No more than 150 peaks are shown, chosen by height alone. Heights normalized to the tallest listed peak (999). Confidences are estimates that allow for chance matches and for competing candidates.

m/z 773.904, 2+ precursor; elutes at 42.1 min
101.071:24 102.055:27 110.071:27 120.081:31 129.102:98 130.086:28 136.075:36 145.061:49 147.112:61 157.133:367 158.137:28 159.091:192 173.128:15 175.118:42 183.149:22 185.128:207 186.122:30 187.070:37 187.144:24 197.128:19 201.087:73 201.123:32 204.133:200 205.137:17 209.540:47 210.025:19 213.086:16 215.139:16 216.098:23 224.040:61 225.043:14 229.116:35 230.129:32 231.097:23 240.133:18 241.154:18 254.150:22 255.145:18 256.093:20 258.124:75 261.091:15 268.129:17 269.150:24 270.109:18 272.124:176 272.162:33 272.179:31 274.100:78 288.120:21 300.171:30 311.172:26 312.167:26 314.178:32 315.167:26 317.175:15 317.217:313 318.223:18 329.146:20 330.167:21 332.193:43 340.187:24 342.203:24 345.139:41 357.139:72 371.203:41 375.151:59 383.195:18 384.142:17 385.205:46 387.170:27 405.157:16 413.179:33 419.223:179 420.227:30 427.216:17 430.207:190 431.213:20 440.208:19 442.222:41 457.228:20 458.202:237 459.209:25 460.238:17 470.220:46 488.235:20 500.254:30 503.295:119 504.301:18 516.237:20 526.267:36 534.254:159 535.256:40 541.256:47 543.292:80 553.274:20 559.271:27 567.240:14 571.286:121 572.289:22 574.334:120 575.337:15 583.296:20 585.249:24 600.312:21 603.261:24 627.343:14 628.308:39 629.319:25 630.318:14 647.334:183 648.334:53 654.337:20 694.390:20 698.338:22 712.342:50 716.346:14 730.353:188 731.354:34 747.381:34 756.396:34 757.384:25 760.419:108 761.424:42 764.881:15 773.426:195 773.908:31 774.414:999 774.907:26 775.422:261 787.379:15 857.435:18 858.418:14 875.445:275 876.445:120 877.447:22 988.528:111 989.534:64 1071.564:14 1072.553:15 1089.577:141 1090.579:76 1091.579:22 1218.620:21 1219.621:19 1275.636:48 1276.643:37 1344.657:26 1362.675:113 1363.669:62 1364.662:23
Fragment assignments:
- 147.112: y1
- 204.133: y2
- 332.193: y3
- 419.223: y4
- 534.254: y5
- 647.334: y6
- 760.419: y7
- 875.445: y8
- 988.528: y9
- 1089.577: y10
- 1218.620: y11
- 1275.636: y12
- 1362.675: y13
- 185.128: b2
- 272.162: b3
- 559.271: b6
- 787.379: b8
- 129.102: y1-H2O
- 130.086: y1-NH3
- 186.122: y2-H2O
- 315.167: y3-NH3
- 516.237: y5-H2O
- 629.319: y6-H2O
- 857.435: y8-H2O
- 858.418: y8-NH3
- 1071.564: y10-H2O
- 1072.553: y10-NH3
- 1344.657: y13-H2O
- 254.150: b3-H2O
- 311.172: b4-H2O
- 541.256: b6-H2O
- 157.133: a2
- 270.109: internal GET-H2O
- 288.120: internal GET
- 330.167: internal TID
- 342.203: internal IDI
- 375.151: internal SGET
- 457.228: internal DILD
- 459.209: internal ETID
- 101.071: imm. Q
- 102.055: imm. E
- 158.137: a2 iso1
- 205.137: y2 iso1
- 420.227: y4 iso1
- 535.256: y5 iso1
- 630.318: y6-H2O iso1
- 648.334: y6 iso1
- 761.424: y7 iso1
- 876.445: y8 iso1
- 877.447: y8 iso2
- 989.534: y9 iso1
- 1090.579: y10 iso1
- 1091.579: y10 iso2
- 1219.621: y11 iso1
- 1276.643: y12 iso1
- 1363.669: y13 iso1
- 1364.662: y13 iso2
ID: ALSGETIDILDSQGK (99%)
Elemental formula: C65H111N17O26; Theoretical neutral mass: 1545.7886 Da; Intensity explained: 40%; Neutral mass: 1545.793 Da; Residues whose order the peaks leave open: A1-L2

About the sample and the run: Proteolytic enzyme: trypsin. Instrument | Q Exactive HF.